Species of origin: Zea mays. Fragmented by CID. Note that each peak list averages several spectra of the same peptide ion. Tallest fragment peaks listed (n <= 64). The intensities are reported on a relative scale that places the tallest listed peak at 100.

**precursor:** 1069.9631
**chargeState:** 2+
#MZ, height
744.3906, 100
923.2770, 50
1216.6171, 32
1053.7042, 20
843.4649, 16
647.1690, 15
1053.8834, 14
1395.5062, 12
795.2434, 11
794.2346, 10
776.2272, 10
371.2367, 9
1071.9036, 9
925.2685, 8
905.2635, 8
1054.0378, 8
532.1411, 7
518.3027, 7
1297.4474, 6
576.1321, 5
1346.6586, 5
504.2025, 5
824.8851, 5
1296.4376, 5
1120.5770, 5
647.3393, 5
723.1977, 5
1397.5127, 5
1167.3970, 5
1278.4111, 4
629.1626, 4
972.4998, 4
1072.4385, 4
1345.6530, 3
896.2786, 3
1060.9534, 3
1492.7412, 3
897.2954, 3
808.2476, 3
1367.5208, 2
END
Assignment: ADDDDDFEPFEVPEFPVR, probability 99%
Theoretical neutral mass: 2137.9116 Da | Matched intensity: 75% | Cleavages seen: 10 of 17 | Residues whose order the peaks leave open: A1-D5, P9-F10, P16-R18
Fragment ions:
y3+: 371.2367
y4+: 518.3027
b5+: 532.1411
b6-H2O+: 629.1626
b6+: 647.1690
y5+: 647.3393
y6+: 744.3906
b7-H2O+: 776.2272
b7+: 794.2346
y7+: 843.4649
b8-H2O+: 905.2635
b8+: 923.2770
y8+: 972.4998
precursor-H2O++: 1060.9534
b10+: 1167.3970
y10+: 1216.6171
b11-H2O+: 1278.4111
b11+: 1296.4376
b11+ iso1: 1297.4474
y11+: 1345.6530
y11+ iso1: 1346.6586
a12+: 1367.5208
b12+: 1395.5062
y12+: 1492.7412